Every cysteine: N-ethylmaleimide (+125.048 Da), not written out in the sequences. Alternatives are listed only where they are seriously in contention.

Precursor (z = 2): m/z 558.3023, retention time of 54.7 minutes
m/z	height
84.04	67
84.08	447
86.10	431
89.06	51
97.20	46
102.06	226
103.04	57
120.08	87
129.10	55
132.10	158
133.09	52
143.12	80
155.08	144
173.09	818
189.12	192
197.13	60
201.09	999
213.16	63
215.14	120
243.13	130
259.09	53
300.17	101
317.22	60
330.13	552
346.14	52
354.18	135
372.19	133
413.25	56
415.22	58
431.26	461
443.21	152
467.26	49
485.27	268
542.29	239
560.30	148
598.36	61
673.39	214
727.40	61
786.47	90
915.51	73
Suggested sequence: AEEILEK[GG]GL (prob. 0.99)
Calculated monoisotopic mass: 1114.5870 Da; Mass error: +2.7 ppm; Matched intensity: 82%; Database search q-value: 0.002
Peak annotations:
* 84.04 = immonium E-H2O
* 86.10 = immonium L/I
* 102.06 = immonium E
* 132.10 = y1
* 173.09 = a2
* 189.12 = y2
* 201.09 = b2
* 215.14 = int(EI-CO)
* 243.13 = int(EI)
* 259.09 = int(EE)
* 300.17 = int(K[GG]G)
* 330.13 = b3
* 354.18 = int(EK[GG]-H2O)
* 372.19 = int(EK[GG])
* 413.25 = y3-H2O
* 415.22 = a4
* 431.26 = y3
* 443.21 = b4
* 467.26 = int(LEK[GG]-H2O)
* 485.27 = int(LEK[GG])
* 542.29 = y4-H2O
* 560.30 = y4
* 598.36 = int(ILEK[GG])
* 673.39 = y5
* 786.47 = y6
* 915.51 = y7

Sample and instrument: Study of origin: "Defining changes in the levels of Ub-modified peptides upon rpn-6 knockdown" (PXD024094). The sample material stems from Caenorhabditis elegans. Conditions of this sample: material: whole worms; genotype: wild type; time: day 5 of adulthood; extract: diGly (K-ε-GG) peptide enrichment; treatment: rpn-6 RNAi. The peptides result from digestion with trypsin. Fragmentation was carried out by HCD, with Q Exactive HF as the instrument.